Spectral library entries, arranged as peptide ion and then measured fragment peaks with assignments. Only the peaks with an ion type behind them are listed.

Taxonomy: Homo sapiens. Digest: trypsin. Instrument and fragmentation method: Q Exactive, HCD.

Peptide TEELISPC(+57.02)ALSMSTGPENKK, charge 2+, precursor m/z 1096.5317
129.102 (6) y1-H2O;
201.122 (3) internal IS;
203.102 (7) a2;
213.086 (3) b2-H2O;
215.138 (3) internal EL-CO;
231.097 (27) b2;
243.133 (7) internal EL;
259.091 (3) internal EE;
275.206 (2) y2;
314.205 (3) internal LIS;
329.126 (4) internal PC(+57.02)A;
342.128 (3) b3-H2O;
356.216 (3) internal ELI;
360.139 (62) b3;
372.176 (6) internal EEL;
389.249 (4) y3;
416.157 (3) internal SPC(+57.02)A;
442.209 (3) internal PC(+57.02)AL;
443.248 (2) internal ELIS;
445.228 (12) a4;
455.213 (9) b4-H2O;
473.223 (58) b4;
529.241 (4) internal PC(+57.02)ALS;
558.311 (8) a5;
568.296 (6) b5-H2O;
586.306 (11) b5;
615.345 (6) y5;
655.328 (5) b6-H2O;
672.365 (15) y6;
673.332 (7) b6;
760.362 (23) y14++;
773.412 (9) y7;
794.868 (3) y15-H2O++;
803.879 (25) y15++;
860.441 (20) y8;
916.961 (4) y17++;
981.477 (4) y18++;
991.484 (11) y9;
1001.455 (2) b9;
1061.490 (3) y10-NH3;
1078.516 (28) y10;
1087.519 (5) p-H2O++;
1191.601 (16) y11;
1262.636 (11) y12;
1422.666 (7) y13;
1501.719 (5) y14-H2O;
1519.720 (100) y14;
1588.748 (5) y15-H2O;
1589.729 (6) y15-NH3;
1606.752 (79) y15;
1719.840 (13) y16
Reliability: 99%

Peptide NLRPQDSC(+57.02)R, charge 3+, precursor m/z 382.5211
112.087 (22) imm. R-NH3;
133.043 (7) imm. C(cam);
157.108 (7) y1-H2O;
158.092 (11) y1-NH3;
175.119 (39) y1;
198.124 (11) internal PQ-CO;
200.139 (35) a2;
226.118 (11) internal PQ;
254.161 (24) internal RP;
318.124 (10) y2-NH3;
335.149 (37) y2;
341.145 (10) internal PQD;
367.208 (7) b3-NH3;
372.658 (6) y6-H2O++;
373.150 (32) y6-NH3++;
422.181 (100) y3;
450.708 (10) y7-H2O++;
451.200 (21) y7-NH3++;
459.713 (84) y7++;
464.260 (11) b4-NH3;
497.245 (9) internal RPQD;
516.255 (68) y8++;
519.197 (6) y4-H2O;
537.207 (79) y4;
648.239 (48) y5-NH3;
665.265 (27) y5;
762.318 (49) y6
Reliability: 99%

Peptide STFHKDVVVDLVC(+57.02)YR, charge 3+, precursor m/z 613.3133
110.071 (9) imm. H;
120.081 (11) imm. F;
161.092 (10) a2;
171.149 (9) internal VV-CO;
175.119 (11) y1;
187.107 (6) internal DV-CO;
189.087 (14) b2;
199.144 (4) internal VV;
201.123 (8) internal DL-CO;
215.102 (6) internal DV;
229.118 (5) internal DL;
266.161 (4) internal HK;
285.134 (4) internal FH;
321.155 (5) y2-NH3;
328.185 (4) internal VDL;
338.182 (7) y2;
399.199 (4) b7-H2O++;
408.205 (14) b7++;
445.218 (4) a4;
457.738 (12) b8++;
473.213 (9) b4;
481.184 (8) y3-NH3;
498.211 (46) y3;
564.786 (9) b10++;
597.279 (57) y4;
601.305 (5) b5;
698.325 (5) b6-H2O;
710.362 (52) y5;
716.333 (14) b6;
787.407 (6) a7;
797.395 (4) b7-H2O;
815.401 (31) b7;
825.388 (100) y6;
886.479 (4) a8;
914.469 (27) b8;
924.457 (47) y7;
1013.545 (3) b9;
1023.526 (6) y8;
1128.561 (6) b10;
1237.625 (3) y10
Reliability: 99%

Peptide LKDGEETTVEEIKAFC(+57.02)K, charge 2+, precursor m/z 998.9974
129.102 (100) y1-H2O;
147.112 (7) y1;
242.186 (25) b2;
289.132 (6) y2-H2O;
302.097 (8) internal DGE;
307.143 (60) y2;
308.106 (9) internal FC(+57.02);
357.212 (25) b3;
379.142 (5) internal AFC(+57.02);
430.193 (6) internal KDGE;
431.140 (10) internal DGEE;
454.210 (44) y3;
507.236 (8) y4-H2O;
525.247 (56) y4;
543.276 (17) b5;
653.342 (44) y5;
672.318 (22) b6;
755.353 (7) b7-H2O;
766.426 (24) y6;
772.395 (5) b14++;
773.365 (17) b7;
820.892 (19) y14++;
845.926 (6) b15++;
856.394 (7) b8-H2O;
869.399 (5) y15-H2O++;
874.411 (12) b8;
878.405 (43) y15++;
895.467 (24) y7;
925.943 (9) b16++;
933.447 (6) y16-H2O++;
942.453 (31) y16++;
955.471 (9) b9-H2O;
973.480 (25) b9;
989.991 (59) p-H2O++;
1006.497 (7) y8-H2O;
1024.509 (53) y8;
1102.525 (15) b10;
1123.578 (30) y9;
1224.625 (39) y10;
1231.566 (24) b11;
1325.673 (48) y11;
1344.649 (32) b12;
1436.709 (6) y12-H2O;
1454.716 (39) y12;
1472.744 (13) b13;
1525.768 (10) b14-H2O;
1543.781 (17) b14;
1583.754 (8) y13;
1640.781 (23) y14;
1690.849 (17) b15;
1755.805 (38) y15
Reliability: 99%